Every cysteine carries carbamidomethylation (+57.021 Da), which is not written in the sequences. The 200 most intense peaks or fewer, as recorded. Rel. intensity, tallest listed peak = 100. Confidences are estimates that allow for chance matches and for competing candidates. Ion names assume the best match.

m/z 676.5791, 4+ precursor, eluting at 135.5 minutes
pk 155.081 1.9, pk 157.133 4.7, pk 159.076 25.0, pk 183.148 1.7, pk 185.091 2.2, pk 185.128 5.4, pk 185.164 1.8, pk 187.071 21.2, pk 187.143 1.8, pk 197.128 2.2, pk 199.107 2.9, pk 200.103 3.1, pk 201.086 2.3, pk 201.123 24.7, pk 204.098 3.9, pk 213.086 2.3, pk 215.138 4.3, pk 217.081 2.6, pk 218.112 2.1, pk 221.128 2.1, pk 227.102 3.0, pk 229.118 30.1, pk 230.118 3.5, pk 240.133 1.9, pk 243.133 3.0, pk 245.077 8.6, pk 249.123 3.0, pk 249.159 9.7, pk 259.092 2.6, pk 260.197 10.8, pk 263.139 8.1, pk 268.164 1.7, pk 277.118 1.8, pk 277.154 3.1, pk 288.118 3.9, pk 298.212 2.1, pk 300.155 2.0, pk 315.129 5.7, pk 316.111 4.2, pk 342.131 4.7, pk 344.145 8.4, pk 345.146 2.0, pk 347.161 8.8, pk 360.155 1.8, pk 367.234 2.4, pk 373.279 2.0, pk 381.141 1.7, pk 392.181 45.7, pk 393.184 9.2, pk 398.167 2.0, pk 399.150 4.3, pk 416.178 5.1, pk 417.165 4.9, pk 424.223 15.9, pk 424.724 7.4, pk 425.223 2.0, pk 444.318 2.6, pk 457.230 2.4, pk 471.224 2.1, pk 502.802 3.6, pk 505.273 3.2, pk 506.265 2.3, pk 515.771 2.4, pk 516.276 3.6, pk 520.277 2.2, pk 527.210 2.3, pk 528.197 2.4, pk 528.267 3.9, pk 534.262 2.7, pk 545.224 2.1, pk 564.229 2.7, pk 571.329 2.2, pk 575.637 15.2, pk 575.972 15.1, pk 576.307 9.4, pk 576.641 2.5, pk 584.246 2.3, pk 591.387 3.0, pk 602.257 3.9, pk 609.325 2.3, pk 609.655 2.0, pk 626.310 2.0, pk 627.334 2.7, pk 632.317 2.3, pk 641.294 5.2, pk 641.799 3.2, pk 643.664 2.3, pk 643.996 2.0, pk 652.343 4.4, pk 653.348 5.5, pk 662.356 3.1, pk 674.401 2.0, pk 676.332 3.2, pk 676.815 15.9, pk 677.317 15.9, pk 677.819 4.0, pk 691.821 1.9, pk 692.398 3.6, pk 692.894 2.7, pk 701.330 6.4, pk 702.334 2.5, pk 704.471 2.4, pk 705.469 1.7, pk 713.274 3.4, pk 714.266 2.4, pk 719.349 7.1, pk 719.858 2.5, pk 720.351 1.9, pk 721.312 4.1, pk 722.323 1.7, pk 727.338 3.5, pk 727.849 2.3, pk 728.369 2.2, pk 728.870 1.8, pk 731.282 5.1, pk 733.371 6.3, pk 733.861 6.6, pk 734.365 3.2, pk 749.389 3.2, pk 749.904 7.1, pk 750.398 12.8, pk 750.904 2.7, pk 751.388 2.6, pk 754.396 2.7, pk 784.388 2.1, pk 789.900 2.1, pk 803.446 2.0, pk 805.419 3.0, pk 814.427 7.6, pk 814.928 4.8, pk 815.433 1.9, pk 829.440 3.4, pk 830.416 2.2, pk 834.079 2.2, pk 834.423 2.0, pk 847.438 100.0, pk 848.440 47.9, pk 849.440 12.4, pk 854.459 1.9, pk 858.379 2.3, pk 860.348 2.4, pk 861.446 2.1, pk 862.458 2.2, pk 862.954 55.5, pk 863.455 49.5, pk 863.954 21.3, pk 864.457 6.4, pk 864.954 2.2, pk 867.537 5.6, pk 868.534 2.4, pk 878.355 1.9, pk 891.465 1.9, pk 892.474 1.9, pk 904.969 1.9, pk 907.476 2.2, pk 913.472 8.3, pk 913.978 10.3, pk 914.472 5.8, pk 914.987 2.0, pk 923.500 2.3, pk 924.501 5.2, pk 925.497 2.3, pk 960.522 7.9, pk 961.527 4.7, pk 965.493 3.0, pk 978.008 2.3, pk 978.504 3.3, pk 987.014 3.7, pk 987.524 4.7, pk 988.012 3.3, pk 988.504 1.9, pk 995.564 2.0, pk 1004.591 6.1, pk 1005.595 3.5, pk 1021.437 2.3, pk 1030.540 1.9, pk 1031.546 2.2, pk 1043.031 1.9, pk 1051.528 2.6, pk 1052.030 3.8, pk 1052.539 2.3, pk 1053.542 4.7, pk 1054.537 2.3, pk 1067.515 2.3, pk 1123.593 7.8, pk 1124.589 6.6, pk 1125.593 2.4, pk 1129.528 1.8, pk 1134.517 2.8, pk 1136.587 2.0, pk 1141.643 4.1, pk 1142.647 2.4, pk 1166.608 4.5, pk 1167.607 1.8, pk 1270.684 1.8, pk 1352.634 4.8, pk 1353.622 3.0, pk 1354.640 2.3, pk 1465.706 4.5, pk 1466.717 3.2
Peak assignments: y2 +IK 260.197, y3 +I 373.279, y3++ 187.143, y4 +A 444.318, y5 +F 591.387, y6 +I 704.471, y7 +Y 867.537, y8 +H 1004.591, y8++ 502.802, y9 +H 1141.643, y9++ 571.329, y10 +E 1270.684, y11++ +L 692.398, y12++ +D 749.904, y13++ +E 814.427, y14++ +P 862.954, y14+++ 575.637, y15++ +T 913.472, y15+++ 609.325, y16++ +F 987.014, y17++ +E 1051.528, b2 +DA 187.071, b3 +Q 315.129, b4 +T 416.178, b7 +GEE 731.282, b8 +F 878.355, y10-NH3++ 627.334, y13-H2O++ 805.419, y15-NH3++ 904.969, y16-H2O++ 978.008, y16-NH3++ 978.504, y17-NH3++ 1043.031, b4-H2O 398.167, b4-NH3 399.150, b7-H2O 713.274, b7-NH3 714.266, b8-H2O 860.348, a2 159.076, internal-TGE 288.118, internal-AII 298.212, internal-GEE 316.111, internal-PED 342.131, internal-TGEE 417.165, internal-YIF 424.223, internal-PEDLEH 721.312, internal-YIF iso1 425.223, y14+++ iso1 575.972, y14+++ iso2 576.307, y14+++ iso3 576.641, y15+++ iso1 609.655, y11++ iso1 692.894, y6 iso1 705.469, internal-PEDLEH iso1 722.323, y13++ iso1 814.928, y13++ iso2 815.433, y14++ iso1 863.455, y14++ iso2 863.954, y14++ iso3 864.457, y7 iso1 868.534, y15++ iso1 913.978, y15++ iso2 914.472, y16++ iso1 987.524, y8 iso1 1005.595, y17++ iso1 1052.030, y17++ iso2 1052.539, y9 iso1 1142.647
Peptide: DAQTGEEFTPEDLEHHYIFAIIK 99%
Modifications: none
Elemental formula: C123H179N29O40
Theoretical neutral mass: 2702.2864 Da
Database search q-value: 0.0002
Protein: DNA-directed RNA polymerase subunit beta (rpoB, O67762)
Neutral mass: 2702.287 Da
Order taken from the database: D1-A2, G5-E6, I22-K23

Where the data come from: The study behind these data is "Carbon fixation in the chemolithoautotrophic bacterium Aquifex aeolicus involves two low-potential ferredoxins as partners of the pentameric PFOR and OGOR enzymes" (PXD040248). Organism: Aquifex aeolicus. The protease used was trypsin. Spectra from Q Exactive, fragmentation method HCD.